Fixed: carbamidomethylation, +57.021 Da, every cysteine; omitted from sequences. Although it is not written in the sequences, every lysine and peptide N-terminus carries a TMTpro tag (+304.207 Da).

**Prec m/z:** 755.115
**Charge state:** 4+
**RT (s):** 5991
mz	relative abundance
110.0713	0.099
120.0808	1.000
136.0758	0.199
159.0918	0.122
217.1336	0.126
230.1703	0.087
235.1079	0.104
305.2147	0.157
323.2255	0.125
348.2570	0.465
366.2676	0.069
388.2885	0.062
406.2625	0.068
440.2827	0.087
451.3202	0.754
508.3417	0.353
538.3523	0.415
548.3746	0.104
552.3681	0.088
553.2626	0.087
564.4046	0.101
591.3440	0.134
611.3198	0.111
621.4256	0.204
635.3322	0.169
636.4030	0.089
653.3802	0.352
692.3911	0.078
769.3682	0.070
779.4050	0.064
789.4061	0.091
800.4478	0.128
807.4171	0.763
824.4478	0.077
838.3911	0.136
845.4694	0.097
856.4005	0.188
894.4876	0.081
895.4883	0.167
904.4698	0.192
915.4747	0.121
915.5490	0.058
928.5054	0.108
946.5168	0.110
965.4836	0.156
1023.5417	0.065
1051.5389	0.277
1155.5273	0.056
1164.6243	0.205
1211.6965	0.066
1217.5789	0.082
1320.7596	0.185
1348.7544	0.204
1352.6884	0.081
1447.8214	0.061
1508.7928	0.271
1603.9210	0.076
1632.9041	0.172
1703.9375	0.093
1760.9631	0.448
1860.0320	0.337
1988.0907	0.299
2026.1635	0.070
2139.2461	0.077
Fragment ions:
  451.3202 y1
  538.3523 y2
  653.3802 y3
  800.4478 y4
  915.4747 y5
  1217.5789 y9
  406.2625 b1
  591.3440 b3
  692.3911 b4
  807.4171 b5
  904.4698 b6
  1051.5389 b7
  1164.6243 b8
  1352.6884 b10
  789.4061 b5-H2O
  1023.5417 a7
  120.0808 Imm-F
  305.2147 whole tag
Peptide call: TGQTDPFLGMMM[Oxidation]GLGGGMDFDSK
Confidence in the match: 45%
Other candidates: TGQTDPFLGMM[Oxidation]MGLGGGMDFDSK (prob. 45%); TGQTDPFLGM[Oxidation]MMGLGGGMDFDSK (prob. 5%)
Source protein: NAD-dependent protein deacetylase sirtuin-2 (Sirt2, Q5RJQ4); Protein positions: 253-275; Observed mass: 3016.431 Da

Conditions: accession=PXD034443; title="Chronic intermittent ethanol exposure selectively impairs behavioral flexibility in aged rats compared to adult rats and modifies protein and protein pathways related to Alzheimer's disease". Organism: Rattus norvegicus. Sample details: material: hippocampus; time: aged (70 weeks old at start); tmt mix: ethanol gavage and water gavage rats; fraction: 8. Enzyme used for proteolysis: trypsin. Acquisition instrument: Q Exactive HF.